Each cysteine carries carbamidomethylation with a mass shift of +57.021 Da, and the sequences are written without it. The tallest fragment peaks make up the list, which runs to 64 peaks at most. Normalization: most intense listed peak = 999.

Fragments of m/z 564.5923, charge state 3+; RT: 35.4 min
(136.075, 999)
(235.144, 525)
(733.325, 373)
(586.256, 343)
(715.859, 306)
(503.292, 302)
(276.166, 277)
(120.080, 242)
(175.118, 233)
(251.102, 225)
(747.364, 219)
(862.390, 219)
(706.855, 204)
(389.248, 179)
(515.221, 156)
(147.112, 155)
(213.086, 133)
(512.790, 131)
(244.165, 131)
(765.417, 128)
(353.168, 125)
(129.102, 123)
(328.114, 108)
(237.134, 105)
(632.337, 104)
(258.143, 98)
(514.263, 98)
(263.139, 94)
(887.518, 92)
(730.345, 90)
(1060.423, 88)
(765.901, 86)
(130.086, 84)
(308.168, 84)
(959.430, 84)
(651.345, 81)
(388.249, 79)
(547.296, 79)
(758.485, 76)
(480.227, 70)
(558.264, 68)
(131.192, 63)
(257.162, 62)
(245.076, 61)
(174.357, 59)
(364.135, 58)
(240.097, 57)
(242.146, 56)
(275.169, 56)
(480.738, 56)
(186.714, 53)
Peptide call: DYVHAFPDDENITR [99%]
Modified residues: none | Chemical formula: C74H106N20O26 | Precursor error: -2.2 ppm | Explained intensity: 67% | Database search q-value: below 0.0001 | Neutral mass: 1690.755 Da
Assigned peaks:
175.12 → y1
276.17 → y2
389.25 → y3
503.29 → y4
632.34 → y5
747.36 → y6
862.39 → y7
959.43 → y8
480.23 → y8(2+)
515.22 → b4
586.26 → b5
733.33 → b6
1060.42 → b9
730.35 → y6-17
251.10 → a2
558.26 → a5
213.09 → int. PD
235.14 → int. YV-28
237.13 → int. VH
245.08 → int. DE
263.14 → int. YV
308.17 → int. VHA
328.11 → int. PDD
120.08 → imm F
136.08 → imm Y

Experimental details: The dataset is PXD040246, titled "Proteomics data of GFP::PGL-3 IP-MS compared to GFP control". The sample under study is from Caenorhabditis elegans. Conditions of this sample: material: embryos; treatment: heat stress (26 °C); extract: GFP-Trap immunoprecipitation. The protein sample was treated with trypsin for digestion. How were the spectra acquired? On Orbitrap Exploris 480, using HCD.